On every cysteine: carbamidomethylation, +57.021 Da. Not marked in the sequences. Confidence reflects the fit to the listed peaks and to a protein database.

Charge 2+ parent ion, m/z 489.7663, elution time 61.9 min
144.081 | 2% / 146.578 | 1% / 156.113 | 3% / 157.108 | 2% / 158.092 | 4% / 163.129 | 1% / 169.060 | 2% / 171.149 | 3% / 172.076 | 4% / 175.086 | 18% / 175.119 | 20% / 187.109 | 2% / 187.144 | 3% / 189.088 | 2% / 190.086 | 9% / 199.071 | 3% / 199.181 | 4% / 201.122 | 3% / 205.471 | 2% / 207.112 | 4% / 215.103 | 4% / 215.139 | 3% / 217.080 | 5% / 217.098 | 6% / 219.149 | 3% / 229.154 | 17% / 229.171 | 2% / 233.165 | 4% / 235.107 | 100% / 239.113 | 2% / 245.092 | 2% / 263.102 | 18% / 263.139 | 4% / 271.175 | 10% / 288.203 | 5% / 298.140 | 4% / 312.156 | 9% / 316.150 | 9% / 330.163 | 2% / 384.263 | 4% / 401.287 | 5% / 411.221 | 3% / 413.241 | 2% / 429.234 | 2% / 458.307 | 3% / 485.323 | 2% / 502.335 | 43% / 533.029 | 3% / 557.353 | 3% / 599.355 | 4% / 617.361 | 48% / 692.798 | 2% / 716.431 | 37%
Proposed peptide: DFVDTLIR (confidence 99%)
Monoisotopic mass: 977.5182 Da; Source protein: Elongation factor 3 (MMYC01_209947, A0A175VSP3); Location: 160-167; Observed mass: 977.518 Da; Peptide ends: one end was not made by the enzyme; Residues the ladder does not order: D1-F2
Assignments:
y1 +R	175.119
y2 +I	288.203
y3 +L	401.287
y4 +T	502.335
y5 +D	617.361
y6 +V	716.431
b2 +DF	263.102
y1-H2O	157.108
y1-NH3	158.092
y2-NH3	271.175
y3-NH3	384.263
y5-H2O	599.355
b2-H2O	245.092
a2	235.107
int(VD-CO)	187.109
int(TL-CO)	187.144
int(DT-CO)	189.088
int(DT-H2O)	199.071
int(VD)	215.103
int(TL)	215.139
int(DT)	217.080
int(VDT-H2O)	298.140
int(VDT)	316.150
int(VDTL)	429.234

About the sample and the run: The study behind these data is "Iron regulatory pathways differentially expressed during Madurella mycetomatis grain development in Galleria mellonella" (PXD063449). Origin (species): Madurella mycetomatis. The sample: strain: MM55; material: mycelia; treatment: iron limitation; time: 7 days; medium: iron-deplete yeast nitrogen base with glucose and glutamine, pH 6.5; extract: SDS lysate, FASP tryptic digest. Digestion protease: trypsin. Which instrument and fragmentation? Q Exactive and HCD.